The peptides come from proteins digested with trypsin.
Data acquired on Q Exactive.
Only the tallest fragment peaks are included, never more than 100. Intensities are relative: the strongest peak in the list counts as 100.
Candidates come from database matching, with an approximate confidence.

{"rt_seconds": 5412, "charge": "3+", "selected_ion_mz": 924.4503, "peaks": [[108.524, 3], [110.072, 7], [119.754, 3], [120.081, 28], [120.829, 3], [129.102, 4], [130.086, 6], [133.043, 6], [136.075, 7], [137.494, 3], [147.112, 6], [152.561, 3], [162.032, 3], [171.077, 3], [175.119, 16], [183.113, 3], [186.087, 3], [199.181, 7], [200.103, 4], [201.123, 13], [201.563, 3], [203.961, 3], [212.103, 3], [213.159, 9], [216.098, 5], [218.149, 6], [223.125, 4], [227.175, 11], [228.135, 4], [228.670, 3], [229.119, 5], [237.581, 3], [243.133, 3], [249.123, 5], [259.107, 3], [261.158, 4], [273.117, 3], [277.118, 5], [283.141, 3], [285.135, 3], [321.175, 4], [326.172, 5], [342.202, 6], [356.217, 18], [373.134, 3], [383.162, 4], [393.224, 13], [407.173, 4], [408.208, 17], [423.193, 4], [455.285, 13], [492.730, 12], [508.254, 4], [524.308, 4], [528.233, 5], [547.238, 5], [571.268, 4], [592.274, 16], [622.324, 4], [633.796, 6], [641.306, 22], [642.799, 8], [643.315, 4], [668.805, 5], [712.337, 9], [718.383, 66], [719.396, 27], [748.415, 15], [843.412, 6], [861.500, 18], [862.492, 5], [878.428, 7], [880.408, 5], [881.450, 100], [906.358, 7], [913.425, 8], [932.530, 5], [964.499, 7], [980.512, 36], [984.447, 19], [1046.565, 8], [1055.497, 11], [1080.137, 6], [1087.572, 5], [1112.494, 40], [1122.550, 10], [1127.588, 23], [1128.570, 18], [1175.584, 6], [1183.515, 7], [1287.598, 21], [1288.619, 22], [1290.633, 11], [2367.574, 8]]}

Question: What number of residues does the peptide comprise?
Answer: Peptide length = 27 residues.

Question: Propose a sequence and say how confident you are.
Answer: HFAGN(+0.98)LASGGAAGATSLC(+57.02)FVYPLDFAR
Certainty: very likely

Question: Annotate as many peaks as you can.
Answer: imm(H) (110.072) | imm(F) (120.081) | imm(C(cam)) (133.043) | imm(Y) (136.075) | y1 (175.119) | SL-18 internal (183.113) | GGA internal (186.087) | GAA internal (200.103) | SL internal (201.123) | ASG internal (216.098) | N(+0.98)L internal (229.119) | ASGG internal (273.117) | b2 (285.135) | PLD internal (326.172) | y3 (393.224) | C(+57.02)FV internal (407.173) | b11(2+) (492.730) | y4 (508.254) | b14(2+) (592.274) | b15-18(2+) (633.796) | b6 (641.306) | b15(2+) (642.799) | b7 (712.337) | y6 (718.383) | y7 (881.450) | b10 (913.425) | y8 (980.512) | b11 (984.447) | b12 (1055.497) | b13 (1112.494) | y22(2+) (1122.550) | y9 (1127.588) | y10 (1287.598)